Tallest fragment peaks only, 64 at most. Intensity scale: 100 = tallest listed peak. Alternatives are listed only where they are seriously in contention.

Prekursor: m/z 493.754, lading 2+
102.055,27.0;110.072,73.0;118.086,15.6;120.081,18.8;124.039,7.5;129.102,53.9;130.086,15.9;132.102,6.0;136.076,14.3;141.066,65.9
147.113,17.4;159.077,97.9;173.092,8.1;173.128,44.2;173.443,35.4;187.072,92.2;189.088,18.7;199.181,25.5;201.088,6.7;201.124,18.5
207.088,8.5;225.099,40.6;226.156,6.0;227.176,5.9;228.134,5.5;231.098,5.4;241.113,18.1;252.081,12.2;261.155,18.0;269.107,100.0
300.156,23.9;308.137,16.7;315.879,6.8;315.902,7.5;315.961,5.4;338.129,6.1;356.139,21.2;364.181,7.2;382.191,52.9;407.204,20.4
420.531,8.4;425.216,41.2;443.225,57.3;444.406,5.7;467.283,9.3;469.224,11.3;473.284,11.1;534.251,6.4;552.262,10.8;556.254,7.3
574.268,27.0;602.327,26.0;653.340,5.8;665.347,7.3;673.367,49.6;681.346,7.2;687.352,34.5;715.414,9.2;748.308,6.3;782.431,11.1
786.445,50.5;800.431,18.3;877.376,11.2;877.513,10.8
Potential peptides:
- GELLMHSTV	99%
Molecular formula: C42H71N11O14S | Share of listed intensity explained: 43% | Backbone bonds with an ion: 6 of 8 | Source protein: Rho guanine nucleotide exchange factor TIAM2 (TIAM2, Q8IVF5) | Observed mass: 985.493 Da | Stretches of unproven order: G1-E2, S7-T8
Interpreted peaks: 159.077: a2 | 187.072: b2 | 110.072: Imm-H | 443.225: y4 | 382.191: internal LMH | 425.216: y4-H2O | 687.352: y6 | 574.268: y5 | 102.055: Imm-E | 300.156: b3 | 356.139: internal MHS | 201.124: y2-H2O | 800.431: y7 | 118.086: y1 | 469.224: internal LMHS | 782.431: y7-H2O | 556.254: y5-H2O | 681.346: b6 | 338.129: internal MHS-H2O | 653.340: a6

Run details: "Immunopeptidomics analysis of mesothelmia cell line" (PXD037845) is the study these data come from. The sample is from Homo sapiens. No protease digestion was performed before the peptides were measured. Spectra from Orbitrap Fusion.